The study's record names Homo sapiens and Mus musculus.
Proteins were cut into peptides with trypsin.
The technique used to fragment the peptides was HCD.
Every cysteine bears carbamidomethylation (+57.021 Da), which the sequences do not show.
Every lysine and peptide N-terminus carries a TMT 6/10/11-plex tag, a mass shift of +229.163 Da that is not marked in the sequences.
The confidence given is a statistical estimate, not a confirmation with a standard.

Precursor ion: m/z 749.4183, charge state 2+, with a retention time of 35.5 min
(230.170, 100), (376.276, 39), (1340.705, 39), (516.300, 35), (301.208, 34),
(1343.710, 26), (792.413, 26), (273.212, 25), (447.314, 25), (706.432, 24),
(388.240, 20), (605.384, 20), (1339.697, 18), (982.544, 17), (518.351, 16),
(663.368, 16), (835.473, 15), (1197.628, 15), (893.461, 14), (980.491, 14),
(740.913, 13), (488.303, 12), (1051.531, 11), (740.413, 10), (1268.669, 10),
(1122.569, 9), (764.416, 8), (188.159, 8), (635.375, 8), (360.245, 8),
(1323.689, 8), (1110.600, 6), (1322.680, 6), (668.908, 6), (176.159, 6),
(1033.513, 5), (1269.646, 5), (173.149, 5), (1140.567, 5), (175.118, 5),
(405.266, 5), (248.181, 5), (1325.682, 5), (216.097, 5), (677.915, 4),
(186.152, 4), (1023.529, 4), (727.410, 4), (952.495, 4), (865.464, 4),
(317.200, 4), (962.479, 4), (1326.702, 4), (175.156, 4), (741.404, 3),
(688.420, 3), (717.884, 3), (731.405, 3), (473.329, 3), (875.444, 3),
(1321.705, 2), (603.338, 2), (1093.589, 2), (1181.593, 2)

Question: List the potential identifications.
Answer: ASQFETSAAK
Confidence in the match: 0.99

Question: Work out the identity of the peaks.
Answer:
- 230.170: intact tag
- 376.276: y1
- 516.300: b3
- 301.208: b1
- 792.413: b5
- 273.212: a1
- 447.314: y2
- 706.432: y5
- 388.240: b2
- 605.384: y4
- 982.544: y7
- 518.351: y3
- 663.368: b4
- 835.473: y6
- 1197.628: y9
- 893.461: b6
- 980.491: b7
- 740.913: parent-NH3++
- 488.303: a3
- 1051.531: b8
- 740.413: parent-H2O++
- 1122.569: b9
- 764.416: a5
- 635.375: a4
- 360.245: a2
- 1110.600: y8
- 1033.513: b8-H2O
- 216.097: internal SQ
- 1023.529: a8
- 952.495: a7
- 865.464: a6
- 962.479: b7-H2O
- 688.420: y5-H2O
- 875.444: b6-H2O

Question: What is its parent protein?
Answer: Vesicle-associated membrane protein 2 (VAMP2, P63027, Homo sapiens), residues 74 to 83; it is shared, with other genes numbering 3.